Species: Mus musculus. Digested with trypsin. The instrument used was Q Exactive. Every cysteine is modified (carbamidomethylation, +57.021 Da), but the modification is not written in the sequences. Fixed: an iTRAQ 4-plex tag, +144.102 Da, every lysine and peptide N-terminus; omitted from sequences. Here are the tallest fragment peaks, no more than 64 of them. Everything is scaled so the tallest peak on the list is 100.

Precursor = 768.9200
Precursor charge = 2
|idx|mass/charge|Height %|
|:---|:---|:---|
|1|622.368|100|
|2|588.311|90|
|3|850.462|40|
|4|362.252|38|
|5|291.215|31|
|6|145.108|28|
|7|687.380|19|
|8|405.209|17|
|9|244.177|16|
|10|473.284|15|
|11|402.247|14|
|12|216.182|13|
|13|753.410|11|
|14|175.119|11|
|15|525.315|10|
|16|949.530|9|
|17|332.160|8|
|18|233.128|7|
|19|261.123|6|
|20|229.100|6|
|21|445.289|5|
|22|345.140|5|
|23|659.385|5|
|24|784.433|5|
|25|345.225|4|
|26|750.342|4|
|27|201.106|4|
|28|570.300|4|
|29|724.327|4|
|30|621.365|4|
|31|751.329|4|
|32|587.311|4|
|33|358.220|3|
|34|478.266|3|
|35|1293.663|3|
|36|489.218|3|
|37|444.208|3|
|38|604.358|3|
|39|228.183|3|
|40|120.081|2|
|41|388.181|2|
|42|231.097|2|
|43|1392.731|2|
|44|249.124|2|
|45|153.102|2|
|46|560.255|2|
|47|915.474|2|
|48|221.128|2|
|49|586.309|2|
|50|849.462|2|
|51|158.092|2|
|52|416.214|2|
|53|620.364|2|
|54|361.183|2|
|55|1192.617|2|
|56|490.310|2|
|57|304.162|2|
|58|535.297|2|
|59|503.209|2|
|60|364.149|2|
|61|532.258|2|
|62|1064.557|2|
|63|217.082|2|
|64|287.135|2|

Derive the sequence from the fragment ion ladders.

Precursor m/z 768.9200, charge 2+, neutral mass 1535.825 Da.

y ions in order from the C-terminus, measured from water plus a proton (19.018):
y1 291.215: +272.197 = K(+144.10)
y2 362.252: +71.037 = A
y3 525.315: +163.063 = Y
y4 622.368: +97.053 = P
y5 753.410: +131.042 = M
y6 850.462: +97.052 = P
y7 949.530: +99.068 = V
y8 1064.557: +115.027 = D
y ion 1192.617: +128.060 = a gap (could be Q, or A + G, in either order)
y ion 1293.663: +101.046 = T
Going from the last y ion to the whole peptide (MH+): 243.17 = V with the terminal +144.10

Stepping through the b ions from the N-terminus, beginning from a proton (1.007):
b1 244.177: +243.170 = V with the terminal +144.10
b2 345.225: +101.048 = T
b3 402.247: +57.022 = G
b4 473.284: +71.037 = A
b5 588.311: +115.027 = D
b6 687.380: +99.069 = V
b7 784.433: +97.053 = P
b8 915.474: +131.041 = M

So the match is VTGADVPMPYAK, and its mass works out to 1535.826 Da.

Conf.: 0.99
Peaks accounted for:
* 145.108 = cleaved tag
* 201.106 = PM-CO internal
* 216.182 = a1
* 229.100 = PM internal
* 233.128 = PY-CO internal
* 244.177 = b1
* 261.123 = PY internal
* 291.215 = y1
* 332.160 = PYA internal
* 345.140 = TGAD internal
* 345.225 = b2
* 362.252 = y2
* 402.247 = b3
* 445.289 = a4
* 473.284 = b4
* 489.218 = PMPY internal
* 525.315 = y3
* 560.255 = PMPYA internal
* 570.300 = b5-H2O
* 588.311 = b5
* 604.358 = y4-H2O
* 622.368 = y4
* 659.385 = a6
* 687.380 = b6
* 753.410 = y5
* 784.433 = b7
* 850.462 = y6
* 915.474 = b8
* 949.530 = y7
* 1064.557 = y8
* 1192.617 = y10
* 1293.663 = y11